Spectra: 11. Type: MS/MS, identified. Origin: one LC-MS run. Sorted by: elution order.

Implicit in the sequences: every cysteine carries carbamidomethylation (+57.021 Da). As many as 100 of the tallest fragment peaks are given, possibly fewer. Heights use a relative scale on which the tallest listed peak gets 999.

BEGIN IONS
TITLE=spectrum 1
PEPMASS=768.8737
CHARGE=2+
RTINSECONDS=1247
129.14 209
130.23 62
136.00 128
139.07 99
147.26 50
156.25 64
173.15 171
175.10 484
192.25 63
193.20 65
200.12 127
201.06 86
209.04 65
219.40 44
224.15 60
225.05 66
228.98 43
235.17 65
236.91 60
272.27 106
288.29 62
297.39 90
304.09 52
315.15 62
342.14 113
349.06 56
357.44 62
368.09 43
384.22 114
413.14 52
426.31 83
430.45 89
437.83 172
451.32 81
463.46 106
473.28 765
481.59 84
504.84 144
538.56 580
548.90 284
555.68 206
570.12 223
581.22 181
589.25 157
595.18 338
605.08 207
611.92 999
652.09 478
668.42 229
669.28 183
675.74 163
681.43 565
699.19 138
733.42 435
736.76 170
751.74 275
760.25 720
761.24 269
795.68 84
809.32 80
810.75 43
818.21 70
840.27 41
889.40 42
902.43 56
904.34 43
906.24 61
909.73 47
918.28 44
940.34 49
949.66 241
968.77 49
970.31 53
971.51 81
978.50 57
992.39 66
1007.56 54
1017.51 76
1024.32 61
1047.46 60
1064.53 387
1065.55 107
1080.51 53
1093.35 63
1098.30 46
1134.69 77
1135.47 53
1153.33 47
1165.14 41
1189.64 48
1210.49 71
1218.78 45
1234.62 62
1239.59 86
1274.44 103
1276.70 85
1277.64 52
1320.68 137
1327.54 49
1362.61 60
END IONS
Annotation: 175.10 = y1, 473.28 = y4, 430.45 = y7^2, 611.92 = y10^2, 733.42 = y12^2, 200.12 = b2, 315.15 = b3, 949.66 = b8, 1064.53 = b9, 1234.62 = b11, 1362.61 = b12, 971.51 = y8-NH3, 368.09 = b4-H2O, 1047.46 = b9-NH3, 760.25 = parent-H2O^2, 136.00 = Imm-Y, 1065.55 = b9 M+1
Best hit: AKDAYERDDGLQR (almost certain, 99%)
Molecular formula: C63H101N21O24; Calculated mass: 1535.7328 Da

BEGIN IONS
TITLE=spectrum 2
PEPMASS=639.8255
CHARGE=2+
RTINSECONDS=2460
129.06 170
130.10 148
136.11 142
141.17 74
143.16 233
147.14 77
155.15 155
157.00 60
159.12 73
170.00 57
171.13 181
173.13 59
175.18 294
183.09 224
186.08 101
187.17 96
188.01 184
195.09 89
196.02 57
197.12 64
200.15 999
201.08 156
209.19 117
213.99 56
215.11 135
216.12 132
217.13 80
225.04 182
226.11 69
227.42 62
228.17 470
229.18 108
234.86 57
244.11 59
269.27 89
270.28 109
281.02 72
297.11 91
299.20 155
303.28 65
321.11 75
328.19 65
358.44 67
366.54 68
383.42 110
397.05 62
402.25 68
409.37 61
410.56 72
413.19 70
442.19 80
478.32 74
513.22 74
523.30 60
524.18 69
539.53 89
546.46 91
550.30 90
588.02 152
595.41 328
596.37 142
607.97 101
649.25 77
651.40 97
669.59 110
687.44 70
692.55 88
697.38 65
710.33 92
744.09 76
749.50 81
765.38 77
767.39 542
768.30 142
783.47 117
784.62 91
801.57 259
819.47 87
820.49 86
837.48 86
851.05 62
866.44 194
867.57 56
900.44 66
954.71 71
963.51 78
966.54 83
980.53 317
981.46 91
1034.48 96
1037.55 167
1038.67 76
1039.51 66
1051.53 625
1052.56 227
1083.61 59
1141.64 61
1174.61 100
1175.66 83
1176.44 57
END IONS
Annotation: 175.18 = y1, 409.37 = y3, 595.41 = y5, 710.33 = y6, 767.39 = y7, 866.44 = y8, 980.53 = y9, 1051.53 = y10, 228.17 = b2, 299.20 = b3, 413.19 = b4, 321.11 = y2-NH3, 963.51 = y9-NH3, 1034.48 = y10-NH3, 200.15 = a2, 136.11 = Imm-Y, 596.37 = y5 M+1, 768.30 = y7 M+1, 867.57 = y8 M+1, 981.46 = y9 M+1, 1052.56 = y10 M+1
Best hit: NIANVGDSVAYR (almost certain, 99%)
Molecular formula: C54H87N17O19; Calculated mass: 1277.6364 Da

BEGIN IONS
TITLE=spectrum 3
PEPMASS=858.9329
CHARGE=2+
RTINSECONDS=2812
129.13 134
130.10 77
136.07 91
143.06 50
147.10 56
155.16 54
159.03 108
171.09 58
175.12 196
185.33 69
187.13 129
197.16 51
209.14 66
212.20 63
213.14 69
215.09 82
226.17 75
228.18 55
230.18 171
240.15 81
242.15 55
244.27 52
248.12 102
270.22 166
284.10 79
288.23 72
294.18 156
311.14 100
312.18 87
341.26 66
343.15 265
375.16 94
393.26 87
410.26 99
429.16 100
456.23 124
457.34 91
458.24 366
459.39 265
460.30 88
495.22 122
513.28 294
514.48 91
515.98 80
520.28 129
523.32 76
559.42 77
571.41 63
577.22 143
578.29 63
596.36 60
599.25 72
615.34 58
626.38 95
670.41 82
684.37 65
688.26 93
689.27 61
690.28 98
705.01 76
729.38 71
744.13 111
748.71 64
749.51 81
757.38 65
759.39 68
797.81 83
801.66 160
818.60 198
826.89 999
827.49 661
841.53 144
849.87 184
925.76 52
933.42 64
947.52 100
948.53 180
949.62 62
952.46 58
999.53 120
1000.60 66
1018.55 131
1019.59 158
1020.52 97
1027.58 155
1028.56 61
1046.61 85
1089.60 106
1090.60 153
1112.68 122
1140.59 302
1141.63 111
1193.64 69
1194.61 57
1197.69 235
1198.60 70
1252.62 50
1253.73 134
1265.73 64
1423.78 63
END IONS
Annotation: 147.10 = y1, 294.18 = y2, 520.28 = y4, 577.22 = y5, 690.28 = y6, 228.18 = b2, 343.15 = b3, 599.25 = b6, 827.49 = b8, 1027.58 = b10, 1140.59 = b11, 1197.69 = b12, 1423.78 = b14, 571.41 = a6, 684.37 = a7, 999.53 = a10, 1112.68 = a11, 129.13 = a1 or y1-H2O, 849.87 = parent-H2O^2, 578.29 = y5 M+1, 1028.56 = b10 M+1, 1141.63 = b11 M+1, 1198.60 = b12 M+1
Best hit: RADGAQIDSLLGPEM(ox)K (almost certain, 99%)
Molecular formula: C71H121N21O26S; Calculated mass: 1715.8512 Da

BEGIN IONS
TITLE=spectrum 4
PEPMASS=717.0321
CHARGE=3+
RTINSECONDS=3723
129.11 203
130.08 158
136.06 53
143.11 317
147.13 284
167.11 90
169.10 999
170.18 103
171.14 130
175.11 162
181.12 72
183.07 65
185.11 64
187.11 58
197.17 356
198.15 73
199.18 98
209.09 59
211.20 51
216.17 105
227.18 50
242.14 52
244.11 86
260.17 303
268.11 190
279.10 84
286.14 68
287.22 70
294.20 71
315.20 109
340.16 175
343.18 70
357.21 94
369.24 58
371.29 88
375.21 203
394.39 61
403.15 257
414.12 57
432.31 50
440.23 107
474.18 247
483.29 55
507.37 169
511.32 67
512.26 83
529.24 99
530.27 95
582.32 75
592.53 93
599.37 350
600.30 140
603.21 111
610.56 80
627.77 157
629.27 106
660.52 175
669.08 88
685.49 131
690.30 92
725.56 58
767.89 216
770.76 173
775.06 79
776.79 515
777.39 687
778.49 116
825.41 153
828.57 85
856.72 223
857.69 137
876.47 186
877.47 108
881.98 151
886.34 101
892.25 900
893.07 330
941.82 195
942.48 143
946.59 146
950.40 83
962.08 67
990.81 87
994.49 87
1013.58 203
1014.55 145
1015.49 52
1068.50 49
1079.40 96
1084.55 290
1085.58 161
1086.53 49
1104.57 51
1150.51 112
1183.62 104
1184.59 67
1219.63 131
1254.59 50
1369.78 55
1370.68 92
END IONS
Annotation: 175.11 = y1, 690.30 = y6, 777.39 = y7, 876.47 = y8, 1013.58 = y9, 507.37 = y9^2, 1084.55 = y10, 1183.62 = y11, 592.53 = y11^2, 1254.59 = y12, 627.77 = y12^2, 1369.78 = y13, 685.49 = y13^2, 856.72 = y17^2, 892.25 = y18^2, 941.82 = y19^2, 660.52 = y20^3, 171.14 = b2, 268.11 = b3, 512.26 = y5-H2O, 143.11 = a2, 582.32 = a7, 778.49 = y7 M+1, 1014.55 = y9 M+1, 1085.58 = y10 M+1, 1184.59 = y11 M+1
Best hit: AVPVAGDAVDAVAHVSCGQVAR (almost certain, 99%)
Molecular formula: C90H149N29O30S; Calculated mass: 2148.0746 Da

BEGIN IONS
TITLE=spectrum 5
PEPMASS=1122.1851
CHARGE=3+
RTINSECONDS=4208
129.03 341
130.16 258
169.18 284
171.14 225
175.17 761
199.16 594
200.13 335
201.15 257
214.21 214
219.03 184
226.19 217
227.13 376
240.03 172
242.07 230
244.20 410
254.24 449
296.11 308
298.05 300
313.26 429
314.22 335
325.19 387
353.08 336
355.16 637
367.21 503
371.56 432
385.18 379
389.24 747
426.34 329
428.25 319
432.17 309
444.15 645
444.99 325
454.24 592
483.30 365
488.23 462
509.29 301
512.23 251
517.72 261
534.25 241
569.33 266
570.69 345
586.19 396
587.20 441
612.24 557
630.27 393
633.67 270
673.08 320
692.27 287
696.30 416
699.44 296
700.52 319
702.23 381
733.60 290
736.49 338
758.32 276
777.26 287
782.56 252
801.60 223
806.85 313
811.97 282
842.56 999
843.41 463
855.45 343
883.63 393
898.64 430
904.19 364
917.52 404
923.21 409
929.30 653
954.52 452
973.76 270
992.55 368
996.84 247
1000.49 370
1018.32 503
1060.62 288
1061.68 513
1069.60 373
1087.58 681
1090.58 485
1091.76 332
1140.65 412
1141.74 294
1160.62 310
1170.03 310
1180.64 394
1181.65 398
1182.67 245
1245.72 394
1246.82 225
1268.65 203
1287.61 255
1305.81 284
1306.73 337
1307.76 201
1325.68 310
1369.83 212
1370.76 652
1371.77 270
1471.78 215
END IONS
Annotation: 389.24 = y3, 488.23 = y4, 842.56 = y7, 1000.49 = y9, 1087.58 = y10, 1245.72 = y12, 1471.78 = y14, 313.26 = b3, 483.30 = b5, 855.45 = b9, 954.52 = b10, 1069.60 = b11, 1140.65 = b12, 1287.61 = b13, 1060.62 = b21^2, 843.41 = y7 M+1, 1141.74 = b12 M+1, 1246.82 = y12 M+1
Best hit: QSPVAGEDAVDAM(ox)LSTM(ox)SAPESASGTPEQVIEK (highly likely, 90%)
Molecular formula: C138H226N36O57S2; Calculated mass: 3363.5334 Da

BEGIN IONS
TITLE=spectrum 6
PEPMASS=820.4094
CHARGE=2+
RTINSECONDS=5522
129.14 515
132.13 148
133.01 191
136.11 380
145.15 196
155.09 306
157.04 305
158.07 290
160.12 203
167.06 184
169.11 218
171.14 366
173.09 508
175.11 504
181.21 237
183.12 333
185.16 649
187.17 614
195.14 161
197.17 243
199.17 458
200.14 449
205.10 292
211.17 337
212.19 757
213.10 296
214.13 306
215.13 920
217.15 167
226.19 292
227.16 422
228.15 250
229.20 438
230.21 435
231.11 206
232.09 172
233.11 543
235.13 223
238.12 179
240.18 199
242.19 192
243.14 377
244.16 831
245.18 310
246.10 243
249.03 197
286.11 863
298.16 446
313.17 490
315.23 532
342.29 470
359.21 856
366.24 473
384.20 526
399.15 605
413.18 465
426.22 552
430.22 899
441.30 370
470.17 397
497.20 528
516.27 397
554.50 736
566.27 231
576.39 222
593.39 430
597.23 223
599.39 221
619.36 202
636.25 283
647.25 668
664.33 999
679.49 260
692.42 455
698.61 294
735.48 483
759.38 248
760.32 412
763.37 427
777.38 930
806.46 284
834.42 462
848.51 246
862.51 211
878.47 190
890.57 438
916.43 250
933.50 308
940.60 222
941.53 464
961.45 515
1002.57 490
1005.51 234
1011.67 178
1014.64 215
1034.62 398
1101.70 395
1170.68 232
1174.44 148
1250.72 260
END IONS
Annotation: 175.11 = y1, 692.42 = y5, 763.37 = y6, 834.42 = y7, 933.50 = y8, 1034.62 = y9, 215.13 = b2, 806.46 = b7, 157.04 = y1-H2O, 916.43 = y8-NH3, 197.17 = b2-H2O, 187.17 = a2, 136.11 = Imm-Y
Best hit: TLDEFTVAAPAWYR (highly likely, 90%)
Molecular formula: C77H110N18O22; Calculated mass: 1638.8042 Da

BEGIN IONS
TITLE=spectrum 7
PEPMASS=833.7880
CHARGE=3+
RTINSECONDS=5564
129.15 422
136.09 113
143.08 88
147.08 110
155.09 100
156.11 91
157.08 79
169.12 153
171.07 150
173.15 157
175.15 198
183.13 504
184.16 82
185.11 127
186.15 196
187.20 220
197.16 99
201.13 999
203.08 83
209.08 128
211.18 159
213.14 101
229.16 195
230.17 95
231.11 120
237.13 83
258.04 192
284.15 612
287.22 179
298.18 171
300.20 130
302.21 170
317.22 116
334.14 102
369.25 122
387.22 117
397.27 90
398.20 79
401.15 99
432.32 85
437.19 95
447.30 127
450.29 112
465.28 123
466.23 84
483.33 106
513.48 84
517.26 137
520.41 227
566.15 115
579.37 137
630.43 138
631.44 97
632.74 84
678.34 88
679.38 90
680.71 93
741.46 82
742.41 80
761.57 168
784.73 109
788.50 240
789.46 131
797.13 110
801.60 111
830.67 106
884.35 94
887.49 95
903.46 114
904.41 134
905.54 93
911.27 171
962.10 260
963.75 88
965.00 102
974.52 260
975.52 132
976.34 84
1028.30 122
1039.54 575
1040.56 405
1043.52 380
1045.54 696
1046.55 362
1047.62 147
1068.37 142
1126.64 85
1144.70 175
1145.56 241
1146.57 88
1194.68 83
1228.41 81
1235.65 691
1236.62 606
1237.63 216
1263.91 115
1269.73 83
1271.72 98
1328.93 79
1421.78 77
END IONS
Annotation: 175.15 = y1, 432.32 = y4, 579.37 = y5, 1039.54 = y9, 1235.65 = y11, 761.57 = y14^2, 911.27 = y17^2, 1043.52 = y19^2, 201.13 = b2, 302.21 = b3, 679.38 = b6, 183.13 = b2-H2O, 284.15 = b3-H2O, 397.27 = b4-H2O, 173.15 = a2, 136.09 = Imm-Y, 1040.56 = y9 M+1, 1236.62 = y11 M+1
Best hit: ISTIYTSLVTGKPVPEAYFGSLR (almost certain, 99%)
Molecular formula: C116H183N27O34; Calculated mass: 2498.3421 Da

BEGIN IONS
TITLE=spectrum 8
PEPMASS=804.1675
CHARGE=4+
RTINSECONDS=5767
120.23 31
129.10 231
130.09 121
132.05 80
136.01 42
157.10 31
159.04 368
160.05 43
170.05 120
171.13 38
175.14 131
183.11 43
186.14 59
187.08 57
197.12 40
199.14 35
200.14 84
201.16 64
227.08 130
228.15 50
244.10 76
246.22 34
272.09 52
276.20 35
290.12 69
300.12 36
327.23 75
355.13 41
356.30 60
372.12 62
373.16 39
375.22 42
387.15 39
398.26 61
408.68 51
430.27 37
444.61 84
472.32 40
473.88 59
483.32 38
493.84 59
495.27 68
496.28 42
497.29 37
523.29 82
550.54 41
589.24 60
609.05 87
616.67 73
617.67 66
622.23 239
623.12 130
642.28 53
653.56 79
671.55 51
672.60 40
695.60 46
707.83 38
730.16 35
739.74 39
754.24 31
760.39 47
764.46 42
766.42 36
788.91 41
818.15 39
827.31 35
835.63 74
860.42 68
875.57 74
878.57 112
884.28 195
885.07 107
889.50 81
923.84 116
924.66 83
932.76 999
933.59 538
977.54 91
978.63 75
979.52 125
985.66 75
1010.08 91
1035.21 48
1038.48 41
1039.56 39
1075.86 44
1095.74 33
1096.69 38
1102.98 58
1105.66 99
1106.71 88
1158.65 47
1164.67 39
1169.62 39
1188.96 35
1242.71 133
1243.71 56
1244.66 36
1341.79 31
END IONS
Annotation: 175.14 = y1, 246.22 = y2, 764.46 = y6, 878.57 = y7, 977.54 = y8, 1105.66 = y9, 1242.71 = y10, 1341.79 = y11, 835.63 = y15^2, 884.28 = y16^2, 932.76 = y17^2, 1095.74 = y20^2, 1010.08 = y28^3, 244.10 = b2, 372.12 = b3, 227.08 = b2-NH3, 622.23 = y17^3 or y10^2, 120.23 = Imm-F, 159.04 = Imm-W, 1106.71 = y9 M+1, 1243.71 = y10 M+1
Best hit: WGQGAFDDFKVVPPGTGIVHQVNIEYLAR (almost certain, 99%)
Molecular formula: C149H221N39O41; Calculated mass: 3212.6407 Da

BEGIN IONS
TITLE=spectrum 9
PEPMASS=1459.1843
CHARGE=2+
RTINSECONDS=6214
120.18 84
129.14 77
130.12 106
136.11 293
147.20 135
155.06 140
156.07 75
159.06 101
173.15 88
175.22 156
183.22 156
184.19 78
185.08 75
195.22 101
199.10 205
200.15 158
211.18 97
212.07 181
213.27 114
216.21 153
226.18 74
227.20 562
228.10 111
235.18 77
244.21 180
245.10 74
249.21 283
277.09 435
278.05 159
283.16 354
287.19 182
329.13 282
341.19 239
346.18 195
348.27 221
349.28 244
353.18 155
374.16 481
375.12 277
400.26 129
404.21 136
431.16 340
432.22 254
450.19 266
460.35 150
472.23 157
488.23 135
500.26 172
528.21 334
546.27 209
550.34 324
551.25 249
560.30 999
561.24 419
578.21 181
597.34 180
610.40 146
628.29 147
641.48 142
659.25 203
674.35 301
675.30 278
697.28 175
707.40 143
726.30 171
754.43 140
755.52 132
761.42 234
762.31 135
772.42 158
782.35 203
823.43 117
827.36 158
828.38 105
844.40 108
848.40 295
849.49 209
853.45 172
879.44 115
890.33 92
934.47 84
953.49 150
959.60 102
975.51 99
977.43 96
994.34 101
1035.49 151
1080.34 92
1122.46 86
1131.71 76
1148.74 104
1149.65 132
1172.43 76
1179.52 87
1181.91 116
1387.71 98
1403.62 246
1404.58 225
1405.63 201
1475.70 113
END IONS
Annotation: 147.20 = y1, 349.28 = y3, 560.30 = y5, 674.35 = y6, 761.42 = y7, 848.40 = y8, 1403.62 = y13, 277.09 = b2, 348.27 = b3, 129.14 = y1-H2O, 130.12 = y1-NH3, 431.16 = b4-H2O, 546.27 = b5-NH3, 772.42 = b7-NH3, 975.51 = b9-H2O, 1122.46 = b10-H2O, 249.21 = a2, 120.18 = Imm-F, 136.11 = Imm-Y, 159.06 = Imm-W, 561.24 = y5 M+1, 762.31 = y7 M+1, 1404.58 = y13 M+1
Best hit: LYATNPEFGFFGVAPGTNWSSNPNAMK (highly likely, 90%)
Molecular formula: C134H189N33O39S; Calculated mass: 2916.3541 Da

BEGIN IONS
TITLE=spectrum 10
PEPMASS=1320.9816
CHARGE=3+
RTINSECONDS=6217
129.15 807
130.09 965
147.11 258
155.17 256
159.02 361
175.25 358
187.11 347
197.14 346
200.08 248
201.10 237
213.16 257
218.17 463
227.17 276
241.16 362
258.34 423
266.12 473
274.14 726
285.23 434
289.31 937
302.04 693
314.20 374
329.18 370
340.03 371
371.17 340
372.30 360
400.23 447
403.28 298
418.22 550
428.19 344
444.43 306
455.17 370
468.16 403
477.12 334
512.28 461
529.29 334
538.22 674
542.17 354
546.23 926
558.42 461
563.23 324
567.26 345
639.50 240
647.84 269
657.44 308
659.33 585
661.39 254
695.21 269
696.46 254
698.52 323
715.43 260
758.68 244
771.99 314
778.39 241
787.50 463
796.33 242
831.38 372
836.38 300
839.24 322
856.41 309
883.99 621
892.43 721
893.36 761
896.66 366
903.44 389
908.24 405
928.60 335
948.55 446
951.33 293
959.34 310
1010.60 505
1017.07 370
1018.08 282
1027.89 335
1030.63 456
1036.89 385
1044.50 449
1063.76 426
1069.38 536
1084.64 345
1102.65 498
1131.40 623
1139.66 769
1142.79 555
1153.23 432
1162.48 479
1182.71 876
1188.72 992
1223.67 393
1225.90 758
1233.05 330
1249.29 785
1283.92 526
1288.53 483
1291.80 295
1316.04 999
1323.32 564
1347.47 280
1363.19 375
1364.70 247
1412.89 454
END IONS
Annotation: 147.11 = y1, 218.17 = y2, 418.22 = y4, 546.23 = y5, 659.33 = y6, 1142.79 = y19^2, 302.04 = b2, 538.22 = b4, 1233.05 = b21^2, 200.08 = y2-H2O, 796.33 = b6-NH3, 159.02 = Imm-W
Best hit: DWVHQFAAEVVRPAAAEWDEREETPWPVIQEAAK (highly likely, 90%)
Molecular formula: C180H262N48O54; Calculated mass: 3959.9231 Da

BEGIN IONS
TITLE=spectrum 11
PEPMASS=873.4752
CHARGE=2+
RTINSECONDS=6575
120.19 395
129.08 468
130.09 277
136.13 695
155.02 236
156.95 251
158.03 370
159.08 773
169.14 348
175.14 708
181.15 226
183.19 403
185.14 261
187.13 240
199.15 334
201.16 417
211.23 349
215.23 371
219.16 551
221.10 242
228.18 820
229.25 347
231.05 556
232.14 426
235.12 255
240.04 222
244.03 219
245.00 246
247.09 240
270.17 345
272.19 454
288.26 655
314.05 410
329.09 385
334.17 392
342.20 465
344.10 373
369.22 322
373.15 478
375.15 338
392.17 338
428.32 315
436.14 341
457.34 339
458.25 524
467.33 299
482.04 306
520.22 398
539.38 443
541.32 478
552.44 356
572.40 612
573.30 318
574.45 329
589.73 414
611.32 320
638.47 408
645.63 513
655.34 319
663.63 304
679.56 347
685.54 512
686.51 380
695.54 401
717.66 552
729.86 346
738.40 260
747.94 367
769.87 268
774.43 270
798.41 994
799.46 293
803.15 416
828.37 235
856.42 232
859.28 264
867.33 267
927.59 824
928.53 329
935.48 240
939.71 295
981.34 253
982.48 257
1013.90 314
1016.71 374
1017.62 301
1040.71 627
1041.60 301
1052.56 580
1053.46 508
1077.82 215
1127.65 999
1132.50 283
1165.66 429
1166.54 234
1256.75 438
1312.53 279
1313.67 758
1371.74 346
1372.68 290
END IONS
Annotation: 175.14 = y1, 288.26 = y2, 458.25 = y4, 572.40 = y5, 685.54 = y6, 798.41 = y7, 927.59 = y8, 1040.71 = y9, 1127.65 = y10, 1256.75 = y11, 1371.74 = y12, 129.08 = b2, 228.18 = b3, 375.15 = b4, 270.17 = y2-H2O, 120.19 = Imm-F, 799.46 = y7 M+1, 928.53 = y8 M+1, 1041.60 = y9 M+1, 1372.68 = y12 M+1
Best hit: GAVFDESLELLNAVLR (almost certain, 99%)
Molecular formula: C78H128N20O25; Calculated mass: 1744.9359 Da

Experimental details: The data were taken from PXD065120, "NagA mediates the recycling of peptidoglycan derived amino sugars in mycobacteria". This one is from Mycolicibacterium smegmatis. Cells grown in 7H9 to OD600 0.8, lysed by lysozyme, bead-beating and sonication; proteins run briefly on SDS-PAGE, in-gel trypsin digestion; nanoLC on Orbitrap Fusion, HCD, label-free. The sample: material: whole cells; medium: Middlebrook 7H9; time: mid-exponential phase (OD600 0.8); genotype: wild type. The digest was prepared with trypsin. Mass spectrometer: Orbitrap Fusion. Fragment masses are of low resolution, good to about 0.5 m/z.